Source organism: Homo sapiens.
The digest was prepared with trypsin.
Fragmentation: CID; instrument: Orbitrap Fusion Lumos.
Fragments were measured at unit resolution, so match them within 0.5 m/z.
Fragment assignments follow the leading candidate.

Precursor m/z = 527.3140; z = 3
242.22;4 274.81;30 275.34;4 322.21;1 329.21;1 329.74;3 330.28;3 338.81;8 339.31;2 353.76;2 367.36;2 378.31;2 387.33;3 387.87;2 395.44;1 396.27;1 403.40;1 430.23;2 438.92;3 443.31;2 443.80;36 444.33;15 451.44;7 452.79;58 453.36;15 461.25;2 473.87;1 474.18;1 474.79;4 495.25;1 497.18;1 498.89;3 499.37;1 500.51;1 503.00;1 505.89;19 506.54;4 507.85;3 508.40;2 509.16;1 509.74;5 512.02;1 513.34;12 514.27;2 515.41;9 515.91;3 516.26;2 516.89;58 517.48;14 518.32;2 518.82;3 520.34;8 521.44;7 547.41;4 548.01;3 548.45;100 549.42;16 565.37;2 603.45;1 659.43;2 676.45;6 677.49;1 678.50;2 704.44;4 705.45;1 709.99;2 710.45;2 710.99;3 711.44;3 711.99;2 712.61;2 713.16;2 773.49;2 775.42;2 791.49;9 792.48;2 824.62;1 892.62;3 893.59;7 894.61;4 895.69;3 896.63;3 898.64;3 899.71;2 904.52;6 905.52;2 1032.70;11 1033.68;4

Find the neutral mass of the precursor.
Evaluating 3 × (m/z − 1.00728) gives 1578.920 Da.

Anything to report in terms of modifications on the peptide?
Yes, this peptide carries a TMTpro tag on the N-terminus and a TMTpro tag on K9.

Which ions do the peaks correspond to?
- y2++, 274.81
- y3++, 338.81
- y5++, 438.92
- b6-H2O++, 443.80
- y1, 451.44
- b6++, 452.79
- b7++, 516.89
- b2, 520.34
- y2, 548.45
- y2 iso1, 549.42
- b8++, 565.37
- y3, 676.45
- y3 iso1, 677.49
- b4, 704.44
- b4 iso1, 705.45
- b5, 791.49
- b5 iso1, 792.48
- b6, 904.52
- b6 iso1, 905.52
- b7, 1032.70
- b7 iso1, 1033.68

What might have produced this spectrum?
[TMTpro]-SQPSSLQPK[TMTpro], very strong

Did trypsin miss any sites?
It has none.